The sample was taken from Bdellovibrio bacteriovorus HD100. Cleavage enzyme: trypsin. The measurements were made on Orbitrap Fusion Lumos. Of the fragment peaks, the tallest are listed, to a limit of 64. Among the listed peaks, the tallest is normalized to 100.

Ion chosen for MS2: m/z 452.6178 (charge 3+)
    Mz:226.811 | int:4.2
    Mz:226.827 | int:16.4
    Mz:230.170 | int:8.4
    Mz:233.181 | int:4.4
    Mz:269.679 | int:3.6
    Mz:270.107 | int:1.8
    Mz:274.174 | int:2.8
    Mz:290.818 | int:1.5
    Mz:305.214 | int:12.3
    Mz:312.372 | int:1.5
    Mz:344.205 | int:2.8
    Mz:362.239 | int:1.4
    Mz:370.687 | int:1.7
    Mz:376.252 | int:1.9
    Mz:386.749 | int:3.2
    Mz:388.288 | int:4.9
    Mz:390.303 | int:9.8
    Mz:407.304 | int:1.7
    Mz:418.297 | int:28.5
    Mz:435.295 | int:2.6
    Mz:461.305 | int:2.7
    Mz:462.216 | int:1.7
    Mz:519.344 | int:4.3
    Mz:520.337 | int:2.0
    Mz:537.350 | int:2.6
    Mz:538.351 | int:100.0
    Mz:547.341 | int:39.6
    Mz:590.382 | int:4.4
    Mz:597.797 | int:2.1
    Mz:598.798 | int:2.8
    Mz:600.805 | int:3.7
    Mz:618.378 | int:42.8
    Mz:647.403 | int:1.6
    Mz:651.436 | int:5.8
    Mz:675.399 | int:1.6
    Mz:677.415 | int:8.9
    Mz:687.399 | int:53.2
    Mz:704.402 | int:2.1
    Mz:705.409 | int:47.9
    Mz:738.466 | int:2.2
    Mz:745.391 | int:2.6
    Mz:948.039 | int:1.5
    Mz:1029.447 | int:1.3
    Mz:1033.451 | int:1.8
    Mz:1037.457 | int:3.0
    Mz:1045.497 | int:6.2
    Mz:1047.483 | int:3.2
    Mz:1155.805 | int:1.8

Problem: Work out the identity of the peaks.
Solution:
y2^2 269.68
tag ion 305.21
a1 390.30
b1 418.30
a2 519.34
y2-H2O 520.34
y2 538.35
b2 547.34
a3 590.38
b3 618.38
y3 651.44
a4 677.42
b4-H2O 687.40
b4 705.41
y4 738.47

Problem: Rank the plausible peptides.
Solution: [+304.2071]-IEASISK[+304.2071] (confidence 90%)

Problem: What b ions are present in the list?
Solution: b1, b2, b3 and b4.

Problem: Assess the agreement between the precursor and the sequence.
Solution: The deviation from the calculated m/z of 452.6178 is -0.1 ppm.